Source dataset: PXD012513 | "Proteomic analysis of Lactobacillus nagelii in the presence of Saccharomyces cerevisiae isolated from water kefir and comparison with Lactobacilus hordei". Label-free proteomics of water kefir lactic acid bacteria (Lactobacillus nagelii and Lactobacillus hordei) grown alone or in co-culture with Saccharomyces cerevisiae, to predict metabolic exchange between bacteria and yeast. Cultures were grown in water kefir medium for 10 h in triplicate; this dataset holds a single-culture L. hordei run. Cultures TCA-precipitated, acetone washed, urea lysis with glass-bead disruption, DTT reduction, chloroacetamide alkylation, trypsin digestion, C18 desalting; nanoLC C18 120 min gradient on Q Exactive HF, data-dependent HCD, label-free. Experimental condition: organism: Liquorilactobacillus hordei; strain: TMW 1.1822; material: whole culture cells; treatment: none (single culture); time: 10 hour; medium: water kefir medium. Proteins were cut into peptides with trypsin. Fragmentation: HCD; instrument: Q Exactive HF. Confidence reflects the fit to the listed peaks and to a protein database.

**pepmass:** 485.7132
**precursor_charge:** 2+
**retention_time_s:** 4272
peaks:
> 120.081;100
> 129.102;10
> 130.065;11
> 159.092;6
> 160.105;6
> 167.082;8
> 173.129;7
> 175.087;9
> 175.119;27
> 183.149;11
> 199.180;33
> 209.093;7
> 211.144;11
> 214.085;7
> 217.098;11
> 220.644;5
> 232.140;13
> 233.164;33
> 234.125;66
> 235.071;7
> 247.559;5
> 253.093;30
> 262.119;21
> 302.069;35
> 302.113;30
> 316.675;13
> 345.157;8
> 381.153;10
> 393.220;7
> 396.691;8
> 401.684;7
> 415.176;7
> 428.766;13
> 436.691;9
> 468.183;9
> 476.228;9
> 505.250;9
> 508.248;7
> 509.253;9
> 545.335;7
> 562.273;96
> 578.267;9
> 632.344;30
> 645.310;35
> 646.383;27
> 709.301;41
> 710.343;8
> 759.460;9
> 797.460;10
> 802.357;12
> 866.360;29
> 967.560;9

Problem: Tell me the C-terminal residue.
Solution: R, arginine.

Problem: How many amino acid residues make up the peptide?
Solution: 8 residues.

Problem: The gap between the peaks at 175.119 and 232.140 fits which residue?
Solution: Measured gap 57.021 versus residue mass 57.021: a match to glycine (G).

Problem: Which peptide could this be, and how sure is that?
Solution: NFM[+15.9949]GSWGR
Reliability: high

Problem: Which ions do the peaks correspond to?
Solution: [(175.119, "y1"), (232.140, "y2"), (505.250, "y4"), (562.273, "y5"), (709.301, "y6"), (262.119, "b2"), (645.310, "y6-CH4SO"), (345.157, "b3-CH4SO"), (234.125, "a2"), (120.081, "imm. F"), (159.092, "imm. W")]

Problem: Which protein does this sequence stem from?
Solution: Pyruvate oxidase (BSQ49_08970, A0A3S6QQI6, Liquorilactobacillus hordei), residues 249 to 256.

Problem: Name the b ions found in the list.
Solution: b2.

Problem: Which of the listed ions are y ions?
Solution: y1, y2, y4, y5 and y6.

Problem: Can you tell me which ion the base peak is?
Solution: m/z 120.081, ion imm. F, the immonium ion of phenylalanine.